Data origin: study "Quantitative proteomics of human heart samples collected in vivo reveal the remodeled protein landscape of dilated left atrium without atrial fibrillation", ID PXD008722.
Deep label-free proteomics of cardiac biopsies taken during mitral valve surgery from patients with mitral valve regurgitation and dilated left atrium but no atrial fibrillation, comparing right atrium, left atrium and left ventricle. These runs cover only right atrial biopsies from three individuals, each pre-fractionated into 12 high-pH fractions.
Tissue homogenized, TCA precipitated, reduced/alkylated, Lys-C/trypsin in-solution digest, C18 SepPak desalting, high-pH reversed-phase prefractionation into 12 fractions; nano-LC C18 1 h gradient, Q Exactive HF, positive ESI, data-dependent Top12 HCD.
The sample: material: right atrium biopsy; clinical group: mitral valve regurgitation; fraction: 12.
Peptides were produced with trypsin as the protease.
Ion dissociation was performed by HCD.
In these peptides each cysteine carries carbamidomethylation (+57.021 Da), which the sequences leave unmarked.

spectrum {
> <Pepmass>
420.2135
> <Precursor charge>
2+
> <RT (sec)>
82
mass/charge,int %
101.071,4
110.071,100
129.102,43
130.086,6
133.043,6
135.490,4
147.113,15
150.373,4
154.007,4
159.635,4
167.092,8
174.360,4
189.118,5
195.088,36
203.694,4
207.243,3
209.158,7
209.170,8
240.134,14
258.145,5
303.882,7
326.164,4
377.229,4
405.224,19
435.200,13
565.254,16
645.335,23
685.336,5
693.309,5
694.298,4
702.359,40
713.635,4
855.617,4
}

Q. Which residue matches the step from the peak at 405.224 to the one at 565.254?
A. The residue mass of cysteine (C) with carbamidomethylation is 160.031, which matches the gap of 160.030.

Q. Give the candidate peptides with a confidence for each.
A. HGPICQK
P(correct): 99%
Close rivals: nothing close

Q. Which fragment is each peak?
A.
immonium Q 101.071
immonium H 110.071
y1-H2O 129.102
y1-NH3 130.086
immonium C(cam) 133.043
y1 147.113
a2 167.092
b2 195.088
y2-NH3 258.145
a4 377.229
b4 405.224
y3 435.200
b5 565.254
y5 645.335
y6-NH3 685.336
b6 693.309
y6 702.359

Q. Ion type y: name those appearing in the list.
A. y1, y3, y5 and y6.